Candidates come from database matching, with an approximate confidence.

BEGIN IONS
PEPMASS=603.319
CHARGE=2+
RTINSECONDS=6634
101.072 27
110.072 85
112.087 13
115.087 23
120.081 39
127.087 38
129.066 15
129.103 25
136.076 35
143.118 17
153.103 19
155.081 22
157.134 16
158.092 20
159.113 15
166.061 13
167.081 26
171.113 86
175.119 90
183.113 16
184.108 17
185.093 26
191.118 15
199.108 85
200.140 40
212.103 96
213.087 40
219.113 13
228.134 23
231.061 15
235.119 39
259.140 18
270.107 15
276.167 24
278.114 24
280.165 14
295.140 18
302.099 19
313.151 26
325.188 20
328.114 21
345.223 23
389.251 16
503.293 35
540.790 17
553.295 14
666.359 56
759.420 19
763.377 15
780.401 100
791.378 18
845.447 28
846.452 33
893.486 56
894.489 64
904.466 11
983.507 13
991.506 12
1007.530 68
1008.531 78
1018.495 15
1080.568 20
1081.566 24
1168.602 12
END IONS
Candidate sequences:
  TPNLNYNLTR [99%]
Modified residues: none
Elemental formula: C52H84N16O17
Calculated mass: 1204.6200 Da
Cleavages seen: 8 of 9
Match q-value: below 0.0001
Organism: Bordetella bronchiseptica
Measured neutral mass: 1204.623 Da
Fragment annotation:
y6 780.401
y1 175.119
a2 171.113
b2 199.108
y8 iso1 1008.531
y8 1007.530
y7 893.486
y5 666.359
Y immonium 136.076
y4 503.293
b3 313.151
y2 276.167
y1-NH3 158.092
int(PNL) 325.188
b3-H2O 295.140
y2-NH3 259.140
y3 389.251
y6-NH3 763.377
R-NH3 immonium 112.087

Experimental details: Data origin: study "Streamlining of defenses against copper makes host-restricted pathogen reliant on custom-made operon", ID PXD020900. Taxonomy: Bordetella bronchiseptica. Conditions of this sample: material: cells; medium: Stainer-Scholte medium. The peptides come from proteins digested with trypsin. Data acquired on Q Exactive.